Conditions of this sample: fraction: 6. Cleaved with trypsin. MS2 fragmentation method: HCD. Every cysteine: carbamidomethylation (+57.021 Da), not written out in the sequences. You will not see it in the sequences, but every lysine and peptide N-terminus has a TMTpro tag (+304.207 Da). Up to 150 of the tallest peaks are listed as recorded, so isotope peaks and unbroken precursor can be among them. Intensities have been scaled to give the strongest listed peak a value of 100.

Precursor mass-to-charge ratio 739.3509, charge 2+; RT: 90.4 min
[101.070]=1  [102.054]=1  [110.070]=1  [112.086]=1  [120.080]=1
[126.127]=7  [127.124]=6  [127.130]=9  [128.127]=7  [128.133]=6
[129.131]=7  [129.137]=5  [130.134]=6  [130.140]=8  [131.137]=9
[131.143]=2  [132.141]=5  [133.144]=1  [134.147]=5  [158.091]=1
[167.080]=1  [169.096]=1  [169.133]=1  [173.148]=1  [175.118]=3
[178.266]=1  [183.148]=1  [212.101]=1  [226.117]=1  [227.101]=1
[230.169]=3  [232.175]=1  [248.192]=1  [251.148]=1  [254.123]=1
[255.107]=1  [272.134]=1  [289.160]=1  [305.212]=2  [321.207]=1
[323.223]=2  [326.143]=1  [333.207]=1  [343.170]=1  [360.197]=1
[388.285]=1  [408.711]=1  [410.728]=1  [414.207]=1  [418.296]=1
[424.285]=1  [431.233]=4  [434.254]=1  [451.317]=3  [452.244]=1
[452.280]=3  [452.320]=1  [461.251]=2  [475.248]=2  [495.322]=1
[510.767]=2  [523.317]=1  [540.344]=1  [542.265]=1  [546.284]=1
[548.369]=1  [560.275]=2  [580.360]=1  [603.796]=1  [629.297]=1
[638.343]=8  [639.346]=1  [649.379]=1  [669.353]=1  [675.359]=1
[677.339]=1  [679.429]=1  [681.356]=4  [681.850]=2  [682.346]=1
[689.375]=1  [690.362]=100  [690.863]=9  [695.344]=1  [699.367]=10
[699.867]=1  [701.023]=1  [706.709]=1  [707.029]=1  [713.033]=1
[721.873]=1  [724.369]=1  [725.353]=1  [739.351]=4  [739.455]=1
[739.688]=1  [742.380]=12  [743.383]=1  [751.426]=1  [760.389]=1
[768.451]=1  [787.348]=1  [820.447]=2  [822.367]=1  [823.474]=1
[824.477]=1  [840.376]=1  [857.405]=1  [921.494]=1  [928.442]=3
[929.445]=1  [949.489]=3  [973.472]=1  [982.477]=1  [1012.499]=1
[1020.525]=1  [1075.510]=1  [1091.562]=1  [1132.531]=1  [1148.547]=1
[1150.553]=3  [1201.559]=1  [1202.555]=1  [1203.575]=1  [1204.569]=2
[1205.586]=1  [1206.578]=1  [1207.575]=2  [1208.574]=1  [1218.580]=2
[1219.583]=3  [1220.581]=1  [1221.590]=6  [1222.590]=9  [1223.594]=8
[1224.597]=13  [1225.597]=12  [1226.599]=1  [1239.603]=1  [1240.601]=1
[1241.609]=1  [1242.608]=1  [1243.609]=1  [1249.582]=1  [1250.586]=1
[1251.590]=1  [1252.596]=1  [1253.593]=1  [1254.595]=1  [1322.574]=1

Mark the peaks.
- 102.054: imm. E
- 112.086: imm. R-NH3
- 120.080: imm. F
- 126.127: reporter
- 127.124: reporter
- 127.130: reporter
- 128.127: reporter
- 128.133: reporter
- 129.131: reporter
- 129.137: reporter
- 130.134: reporter
- 130.140: reporter
- 131.137: reporter
- 131.143: reporter
- 132.141: reporter
- 133.144: reporter
- 134.147: reporter
- 158.091: y1-NH3
- 175.118: y1
- 272.134: y2-NH3
- 289.160: y2
- 305.212: tag ion
- 343.170: y3-NH3
- 360.197: y3
- 414.207: y4-NH3
- 424.285: a1
- 431.233: y4
- 452.280: b1
- 495.322: a2
- 523.317: b2
- 542.265: y5-H2O
- 560.275: y5
- 629.297: y6-H3PO4
- 638.343: b3
- 639.346: b3 M+1
- 690.362: precursor-H3PO4++
- 690.863: precursor-H3PO4++ M+1
- 739.351: precursor++
- 742.380: y7-H3PO4
- 743.383: y7-H3PO4 M+1
- 751.426: b4
- 820.447: b5-H3PO4
- 857.405: y8-H3PO4
- 928.442: y9-H3PO4
- 929.445: y9-H3PO4 M+1
- 949.489: b6-H3PO4
- 1020.525: b7-H3PO4
- 1091.562: b8-H3PO4

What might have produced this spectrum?
* FADLS[Phospho]EAANR (prob. 99%)

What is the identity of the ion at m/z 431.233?
m/z 431.233 represents y4, namely the last 4 residues (AANR), charge 1+.

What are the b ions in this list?
b1, b2, b3 and b4.

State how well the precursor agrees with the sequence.
The theoretical m/z is 739.3540, which gives an error of -4.2 ppm.

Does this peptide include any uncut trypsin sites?
No.